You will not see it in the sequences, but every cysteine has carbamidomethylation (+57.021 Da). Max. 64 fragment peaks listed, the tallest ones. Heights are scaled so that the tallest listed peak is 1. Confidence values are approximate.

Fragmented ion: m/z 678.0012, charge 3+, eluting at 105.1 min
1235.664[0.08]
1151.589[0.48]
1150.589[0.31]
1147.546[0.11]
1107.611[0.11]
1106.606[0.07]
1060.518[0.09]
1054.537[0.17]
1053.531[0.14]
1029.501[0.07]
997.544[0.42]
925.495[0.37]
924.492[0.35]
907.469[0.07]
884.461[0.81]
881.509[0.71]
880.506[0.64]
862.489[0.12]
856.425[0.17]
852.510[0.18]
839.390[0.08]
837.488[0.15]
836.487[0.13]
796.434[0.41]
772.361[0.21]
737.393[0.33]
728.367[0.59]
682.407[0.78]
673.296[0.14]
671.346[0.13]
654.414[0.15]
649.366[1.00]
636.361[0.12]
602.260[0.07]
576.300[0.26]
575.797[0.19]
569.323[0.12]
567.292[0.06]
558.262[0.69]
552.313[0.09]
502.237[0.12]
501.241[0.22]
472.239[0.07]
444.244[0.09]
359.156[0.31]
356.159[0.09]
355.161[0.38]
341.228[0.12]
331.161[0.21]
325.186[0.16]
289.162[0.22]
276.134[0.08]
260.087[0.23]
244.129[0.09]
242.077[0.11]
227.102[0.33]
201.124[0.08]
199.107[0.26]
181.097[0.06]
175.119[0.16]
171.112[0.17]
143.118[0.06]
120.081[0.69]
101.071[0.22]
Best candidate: MGEGQVAVISGFQGLGPDNR
Est. probability: 0.99
Alternatives: n/a
Monoisotopic mass: 2030.9844 Da; Mass error: -1.3 ppm; Bond coverage: 13 of 19; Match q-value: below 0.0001
Annotation:
1235.664[0.08] (n/a)
1151.589[0.48] (n/a)
1150.589[0.31] (n/a)
1147.546[0.11] (y11)
1107.611[0.11] (n/a)
1106.606[0.07] (n/a)
1060.518[0.09] (y10)
1054.537[0.17] (n/a)
1053.531[0.14] (n/a)
1029.501[0.07] (b11)
997.544[0.42] (n/a)
925.495[0.37] (n/a)
924.492[0.35] (n/a)
907.469[0.07] (n/a)
884.461[0.81] (n/a)
881.509[0.71] (n/a)
880.506[0.64] (n/a)
862.489[0.12] (n/a)
856.425[0.17] (y8)
852.510[0.18] (n/a)
839.390[0.08] (n/a)
837.488[0.15] (n/a)
836.487[0.13] (n/a)
796.434[0.41] (n/a)
772.361[0.21] (b8)
737.393[0.33] (n/a)
728.367[0.59] (y7)
682.407[0.78] (n/a)
673.296[0.14] (b7)
671.346[0.13] (y6)
654.414[0.15] (n/a)
649.366[1.00] (n/a)
636.361[0.12] (n/a)
602.260[0.07] (b6)
576.300[0.26] (n/a)
575.797[0.19] (n/a)
569.323[0.12] (n/a)
567.292[0.06] (n/a)
558.262[0.69] (y5)
552.313[0.09] (n/a)
502.237[0.12] (n/a)
501.241[0.22] (y4)
472.239[0.07] (n/a)
444.244[0.09] (n/a)
359.156[0.31] (n/a)
356.159[0.09] (n/a)
355.161[0.38] (n/a)
341.228[0.12] (n/a)
331.161[0.21] (n/a)
325.186[0.16] (internal-GLGP)
289.162[0.22] (y2)
276.134[0.08] (n/a)
260.087[0.23] (n/a)
244.129[0.09] (n/a)
242.077[0.11] (n/a)
227.102[0.33] (n/a)
201.124[0.08] (n/a)
199.107[0.26] (n/a)
181.097[0.06] (n/a)
175.119[0.16] (y1)
171.112[0.17] (n/a)
143.118[0.06] (n/a)
120.081[0.69] (imm F)
101.071[0.22] (imm Q)
Probable second peptide in the scan: AIRPMLPTPEQFPYTLR/3 at m/z 677.37, with 341.228 = b3, 552.313 = y4, 569.323 = b5, 649.366 = y5, 682.407 = b6, 796.434 = y6, 880.506 = b8, 924.492 = y7, 1053.531 = y8, 1106.606 = b10, 1150.589 = y9

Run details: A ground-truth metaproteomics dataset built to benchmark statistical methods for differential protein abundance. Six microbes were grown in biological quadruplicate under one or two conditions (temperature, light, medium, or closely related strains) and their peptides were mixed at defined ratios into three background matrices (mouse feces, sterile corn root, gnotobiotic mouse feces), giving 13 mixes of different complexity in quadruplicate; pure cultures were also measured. Proteolysis: trypsin. The instrument in this experiment was Orbitrap Exploris 480; ions were fragmented by HCD.